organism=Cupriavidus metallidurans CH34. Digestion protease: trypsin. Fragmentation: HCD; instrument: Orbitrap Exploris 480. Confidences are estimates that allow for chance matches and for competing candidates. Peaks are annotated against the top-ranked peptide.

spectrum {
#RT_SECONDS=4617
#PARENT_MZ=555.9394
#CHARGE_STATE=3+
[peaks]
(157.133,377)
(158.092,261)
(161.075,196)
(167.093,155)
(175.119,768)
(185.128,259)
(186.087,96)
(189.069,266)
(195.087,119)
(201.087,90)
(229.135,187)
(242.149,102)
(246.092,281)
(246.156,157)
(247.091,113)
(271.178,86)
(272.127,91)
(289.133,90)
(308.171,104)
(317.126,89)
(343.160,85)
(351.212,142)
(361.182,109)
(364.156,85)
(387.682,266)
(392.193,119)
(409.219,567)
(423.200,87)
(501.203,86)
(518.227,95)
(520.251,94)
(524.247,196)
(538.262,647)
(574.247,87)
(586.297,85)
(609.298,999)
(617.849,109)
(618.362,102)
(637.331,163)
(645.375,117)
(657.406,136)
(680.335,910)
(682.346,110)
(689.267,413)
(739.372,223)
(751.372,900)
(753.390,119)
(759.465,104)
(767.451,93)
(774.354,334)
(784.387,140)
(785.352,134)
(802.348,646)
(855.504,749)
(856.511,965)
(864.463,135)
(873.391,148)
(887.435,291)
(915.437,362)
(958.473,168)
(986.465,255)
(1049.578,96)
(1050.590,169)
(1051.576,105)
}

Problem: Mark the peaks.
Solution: 175.119 [y1], 246.156 [y2], 409.219 [y3], 538.262 [y4], 609.298 [y5], 680.335 [y6], 751.372 [y7], 864.463 [y8], 682.346 [y12²⁺], 739.372 [y13²⁺], 189.069 [b2], 689.267 [b6], 802.348 [b7], 915.437 [b8], 986.465 [b9], 158.092 [y1-NH3], 392.193 [y3-NH3], 520.251 [y4-H2O], 161.075 [a2], 774.354 [a7], 887.435 [a8], 958.473 [a9], 157.133 [int. LA-CO], 185.128 [int. LA], 201.087 [int. AE], 246.092 [int. MN], 343.160 [int. AAAE], 501.203 [int. NDRD]

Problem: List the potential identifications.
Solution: GMNDRDLLAAAEYAR - 0.99

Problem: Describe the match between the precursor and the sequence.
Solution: The calculated m/z is 555.9386, so the error is +1.4 ppm.

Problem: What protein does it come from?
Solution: Soluble lytic murein transglycosylase (Rmet_0176, Q1LS14), residues 439 to 453.